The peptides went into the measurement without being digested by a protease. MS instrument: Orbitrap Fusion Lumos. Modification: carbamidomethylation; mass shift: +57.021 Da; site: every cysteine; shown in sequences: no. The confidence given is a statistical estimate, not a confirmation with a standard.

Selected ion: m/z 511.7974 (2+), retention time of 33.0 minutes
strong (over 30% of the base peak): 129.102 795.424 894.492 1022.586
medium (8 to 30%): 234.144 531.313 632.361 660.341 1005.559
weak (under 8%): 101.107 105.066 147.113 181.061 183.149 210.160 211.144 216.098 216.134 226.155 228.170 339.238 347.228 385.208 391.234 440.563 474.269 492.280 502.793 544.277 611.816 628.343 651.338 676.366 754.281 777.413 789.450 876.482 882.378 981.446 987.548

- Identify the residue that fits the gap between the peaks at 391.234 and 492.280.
  Between the peaks lies a gap of 101.046, matching threonine (T), for which the residue mass is 101.048.

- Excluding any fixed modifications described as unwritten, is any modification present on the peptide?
  No, there is none to report.

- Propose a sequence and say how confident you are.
  KVYTPSISK 99%

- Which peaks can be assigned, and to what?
  1022.59,parent
795.42,y_7
894.49,y_8
129.10,y_1-H2O
531.31,y_5
234.14,y_2
632.36,y_6
777.41,y_7-H2O
876.48,b_8
789.45,b_7
228.17,b_2
147.11,y_1
502.79,parent-H2O²⁺
676.37,b_6
211.14,b_2-NH3
492.28,b_4
216.13,y_2-H2O
210.16,b_2-H2O
391.23,b_3
101.11,a_1
347.23,y_3
385.21,internal PSIS
474.27,b_4-H2O

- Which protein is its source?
  Threonylcarbamoyladenosine tRNA methylthiotransferase (CDKAL1, Q5VV42), residues 496 to 504.

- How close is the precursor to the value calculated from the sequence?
  The m/z calculates to 511.7977, so the error is -0.5 ppm.

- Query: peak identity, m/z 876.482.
  At m/z 876.482: b_8, corresponding to the first 8 residues (KVYTPSIS), charge 1+.

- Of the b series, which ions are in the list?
  b2, b3, b4, b6, b7 and b8.